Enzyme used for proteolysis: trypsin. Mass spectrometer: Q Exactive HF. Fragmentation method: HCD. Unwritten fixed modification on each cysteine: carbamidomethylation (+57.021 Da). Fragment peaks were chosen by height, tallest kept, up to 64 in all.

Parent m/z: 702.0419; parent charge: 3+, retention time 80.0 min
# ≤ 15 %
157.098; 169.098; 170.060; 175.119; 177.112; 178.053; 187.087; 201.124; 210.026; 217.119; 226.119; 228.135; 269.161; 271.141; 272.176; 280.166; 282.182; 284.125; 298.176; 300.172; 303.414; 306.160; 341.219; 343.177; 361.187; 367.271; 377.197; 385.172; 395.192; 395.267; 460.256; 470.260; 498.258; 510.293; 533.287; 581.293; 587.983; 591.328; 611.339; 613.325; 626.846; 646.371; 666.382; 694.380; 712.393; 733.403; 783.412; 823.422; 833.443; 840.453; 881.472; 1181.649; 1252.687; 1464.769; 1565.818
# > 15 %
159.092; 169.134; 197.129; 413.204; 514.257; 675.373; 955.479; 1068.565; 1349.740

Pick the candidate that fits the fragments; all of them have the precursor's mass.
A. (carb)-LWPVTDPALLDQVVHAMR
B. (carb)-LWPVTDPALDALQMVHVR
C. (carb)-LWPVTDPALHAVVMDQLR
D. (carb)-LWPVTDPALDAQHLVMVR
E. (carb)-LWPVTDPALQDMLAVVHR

(A)

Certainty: 90%
Peak assignments:
ion	m/z
b1+	157.098
imm(W)	159.092
PA internal	169.098
PV-CO internal	169.134
y1+	175.119
PV internal	197.129
VT internal	201.124
QV internal	228.135
PVT-H2O internal	280.166
PAL internal	282.182
DPA internal	284.125
PVT internal	298.176
y2+	306.160
b2+	343.177
y3+	377.197
TDPA internal	385.172
PALL internal	395.267
PVTD internal	413.204
LLDQ internal	470.260
PALLD internal	510.293
y4+	514.257
PVTDPA internal	581.293
y16+++	587.983
y10++	591.328
y5+	613.325
y11++	626.846
y12++	675.373
y6+	712.393
y14++	783.412
y7-NH3+	823.422
y7+	840.453
y16++	881.472
y8+	955.479
y9+	1068.565
y10+	1181.649
y11+	1252.687
y12+	1349.740
y13+	1464.769
y14+	1565.818